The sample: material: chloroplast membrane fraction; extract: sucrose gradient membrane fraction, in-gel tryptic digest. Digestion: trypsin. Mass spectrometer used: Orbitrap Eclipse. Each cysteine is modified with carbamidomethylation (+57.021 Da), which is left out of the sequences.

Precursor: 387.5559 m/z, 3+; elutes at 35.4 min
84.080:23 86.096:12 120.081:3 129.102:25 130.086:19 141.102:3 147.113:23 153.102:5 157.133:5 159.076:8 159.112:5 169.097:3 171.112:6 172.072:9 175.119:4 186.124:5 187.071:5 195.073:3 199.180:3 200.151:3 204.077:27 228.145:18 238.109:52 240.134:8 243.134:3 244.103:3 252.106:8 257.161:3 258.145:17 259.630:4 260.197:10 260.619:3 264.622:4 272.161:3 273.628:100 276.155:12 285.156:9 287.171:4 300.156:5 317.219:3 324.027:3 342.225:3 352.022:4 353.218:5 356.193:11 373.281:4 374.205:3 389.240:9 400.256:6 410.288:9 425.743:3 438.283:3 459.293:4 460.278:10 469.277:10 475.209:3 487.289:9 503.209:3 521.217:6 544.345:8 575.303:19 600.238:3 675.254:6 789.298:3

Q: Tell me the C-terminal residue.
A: Lysine, written K.

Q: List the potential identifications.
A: KSALSVDALEK, probability 99%

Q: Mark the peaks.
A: immonium K-NH3 (84.08); immonium L/I (86.10); y1-H2O (129.10); y1-NH3 (130.09); y1 (147.11); y2-H2O (258.15); int SAL (272.16); y2 (276.16); b3 (287.17); int DAL (300.16); y3 (389.24); b4 (400.26); a5 (459.29); y4 (460.28); b5-H2O (469.28); b5 (487.29); y5 (575.30)

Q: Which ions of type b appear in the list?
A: b3, b4 and b5.

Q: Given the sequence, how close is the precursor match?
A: m/z calculated: 387.5556. Resulting error: +0.9 ppm.